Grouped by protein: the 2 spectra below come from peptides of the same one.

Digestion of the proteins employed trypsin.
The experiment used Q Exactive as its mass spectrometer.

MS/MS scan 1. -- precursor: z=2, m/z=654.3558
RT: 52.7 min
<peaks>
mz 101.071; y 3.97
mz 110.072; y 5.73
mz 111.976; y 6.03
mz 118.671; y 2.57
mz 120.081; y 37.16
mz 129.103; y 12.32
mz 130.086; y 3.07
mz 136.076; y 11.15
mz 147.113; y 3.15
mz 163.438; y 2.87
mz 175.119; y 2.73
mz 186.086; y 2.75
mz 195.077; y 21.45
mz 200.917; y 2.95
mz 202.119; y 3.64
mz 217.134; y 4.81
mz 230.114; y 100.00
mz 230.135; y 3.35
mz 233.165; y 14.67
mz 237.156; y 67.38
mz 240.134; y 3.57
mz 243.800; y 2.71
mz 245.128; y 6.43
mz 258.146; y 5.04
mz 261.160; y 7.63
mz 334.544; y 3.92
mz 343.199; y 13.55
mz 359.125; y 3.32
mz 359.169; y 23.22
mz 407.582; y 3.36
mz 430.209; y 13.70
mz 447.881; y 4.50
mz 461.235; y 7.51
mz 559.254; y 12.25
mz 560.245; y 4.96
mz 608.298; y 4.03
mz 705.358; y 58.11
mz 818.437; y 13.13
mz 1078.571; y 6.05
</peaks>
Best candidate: TQIFLPFNAEK
Probability correct: 99%
Matched peaks: imm Q 101.071 | imm F 120.081 | y1-H2O 129.103 | y1-NH3 130.086 | y1 147.113 | internal NA 186.086 | a2 202.119 | internal PF-CO 217.134 | b2 230.114 | internal IF-CO 233.165 | internal PF 245.128 | y2-H2O 258.146 | internal IF 261.160 | b3 343.199 | internal PFN 359.169 | internal PFNA 430.209 | y4 461.235 | internal PFNAE 559.254 | y5 608.298 | y6 705.358 | y7 818.437

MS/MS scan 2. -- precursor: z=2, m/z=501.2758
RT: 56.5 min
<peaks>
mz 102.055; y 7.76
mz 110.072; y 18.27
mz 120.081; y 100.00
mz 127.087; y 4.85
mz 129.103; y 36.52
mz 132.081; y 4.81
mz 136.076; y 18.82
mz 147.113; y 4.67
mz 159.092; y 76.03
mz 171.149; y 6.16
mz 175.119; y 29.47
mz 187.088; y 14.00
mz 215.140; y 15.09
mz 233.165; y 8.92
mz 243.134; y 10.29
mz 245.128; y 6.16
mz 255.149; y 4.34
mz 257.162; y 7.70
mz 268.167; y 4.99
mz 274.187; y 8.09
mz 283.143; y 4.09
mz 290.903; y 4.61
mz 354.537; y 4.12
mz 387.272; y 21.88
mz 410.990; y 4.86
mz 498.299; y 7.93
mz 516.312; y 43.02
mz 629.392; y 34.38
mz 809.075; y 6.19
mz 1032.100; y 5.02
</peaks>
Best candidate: EGWLELVR
Probability correct: 99%
Matched peaks: a1 102.055 | imm W 159.092 | y1 175.119 | internal LE-CO 215.140 | internal LE 243.134 | y2-NH3 257.162 | y2 274.187 | y3 387.272 | y4-H2O 498.299 | y4 516.312 | y5 629.392

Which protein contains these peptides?
DNA helicase RecQ (recQ, S6A2D8, Treponema pedis).

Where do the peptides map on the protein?
EGWLELVR (477-484), TQIFLPFNAEK (515-525).

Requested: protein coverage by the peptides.
The sequence coverage is 19 of 625 residues, equal to 3%.